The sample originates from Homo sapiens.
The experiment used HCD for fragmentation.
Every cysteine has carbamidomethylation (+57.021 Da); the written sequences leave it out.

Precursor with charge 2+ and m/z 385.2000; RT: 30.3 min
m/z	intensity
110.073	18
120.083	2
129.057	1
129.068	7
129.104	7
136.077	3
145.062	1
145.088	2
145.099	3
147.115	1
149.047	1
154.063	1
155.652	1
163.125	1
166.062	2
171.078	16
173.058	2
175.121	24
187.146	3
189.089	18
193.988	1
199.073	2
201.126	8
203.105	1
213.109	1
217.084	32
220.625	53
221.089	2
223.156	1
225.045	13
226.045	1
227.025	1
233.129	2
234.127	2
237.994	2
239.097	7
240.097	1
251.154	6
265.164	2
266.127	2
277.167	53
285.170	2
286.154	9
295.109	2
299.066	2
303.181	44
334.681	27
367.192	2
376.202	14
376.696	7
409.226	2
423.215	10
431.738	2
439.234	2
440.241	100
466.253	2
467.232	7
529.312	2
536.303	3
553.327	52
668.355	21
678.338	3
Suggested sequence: TDIHQR
Confidence in the match: 90%
Mass error: -3.1 ppm
Bonds covered: 5 of 5
Observed mass: 768.385 Da
Stretches of unproven order: none
Fragment assignments:
imm(H): 110.073
y1: 175.121
a2: 189.089
b2-H2O: 199.073
b2: 217.084
int(IH-CO): 223.156
int(IH): 251.154
int(HQ): 266.127
y4++: 277.167
y2-H2O: 285.170
y2-NH3: 286.154
y2: 303.181
y5++: 334.681
precursor-H2O++: 376.202
precursor-NH3++: 376.696
y3-NH3: 423.215
a4: 439.234
y3: 440.241
b4: 467.232
y4-NH3: 536.303
y4: 553.327
y5: 668.355